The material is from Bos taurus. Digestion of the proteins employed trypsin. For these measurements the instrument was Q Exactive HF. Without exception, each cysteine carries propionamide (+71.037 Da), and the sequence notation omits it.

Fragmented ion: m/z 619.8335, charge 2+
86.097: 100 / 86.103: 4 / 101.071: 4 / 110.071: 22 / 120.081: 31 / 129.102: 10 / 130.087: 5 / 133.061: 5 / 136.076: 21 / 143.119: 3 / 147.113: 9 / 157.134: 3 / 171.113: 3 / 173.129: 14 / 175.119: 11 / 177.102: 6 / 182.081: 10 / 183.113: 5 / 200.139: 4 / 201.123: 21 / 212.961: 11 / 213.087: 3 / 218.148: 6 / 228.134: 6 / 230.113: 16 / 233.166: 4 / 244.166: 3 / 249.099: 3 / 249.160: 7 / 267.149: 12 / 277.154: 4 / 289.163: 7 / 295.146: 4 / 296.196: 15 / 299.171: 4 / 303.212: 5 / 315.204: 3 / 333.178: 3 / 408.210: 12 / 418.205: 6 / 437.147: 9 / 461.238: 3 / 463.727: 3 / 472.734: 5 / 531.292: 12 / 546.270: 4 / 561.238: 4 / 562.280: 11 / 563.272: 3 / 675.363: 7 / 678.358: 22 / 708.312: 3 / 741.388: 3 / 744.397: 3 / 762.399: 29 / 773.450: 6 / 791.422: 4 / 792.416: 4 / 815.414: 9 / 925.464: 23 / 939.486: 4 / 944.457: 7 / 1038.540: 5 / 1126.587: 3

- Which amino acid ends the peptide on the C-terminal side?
  Residue: lysine (K).

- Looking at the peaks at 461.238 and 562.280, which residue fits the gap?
  The observed gap, 101.042, agrees with the residue mass of threonine (T), 101.048.

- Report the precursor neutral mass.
  The m/z less the proton mass (1.00728), all multiplied by 2, is 1237.652 Da.

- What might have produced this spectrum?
  LSLYSLTQDAK (prob. 0.99)

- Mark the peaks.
  86.10 is immonium L/I, 101.07 is immonium Q, 129.10 is y1-H2O, 130.09 is y1-NH3, 136.08 is immonium Y, 147.11 is y1, 173.13 is a2, 183.11 is b2-H2O, 200.14 is y2-H2O, 201.12 is b2, 218.15 is y2, 230.11 is internal TQ, 249.16 is internal LY-CO, 277.15 is internal LY, 296.20 is b3-H2O, 333.18 is y3, 461.24 is y4, 562.28 is y5, 675.36 is y6, 744.40 is y7-H2O, 762.40 is y7, 925.46 is y8, 1038.54 is y9

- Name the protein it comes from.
  Glutathione S-transferase LANCL1 (LANCL1, F1MVX2), residues 333 to 343.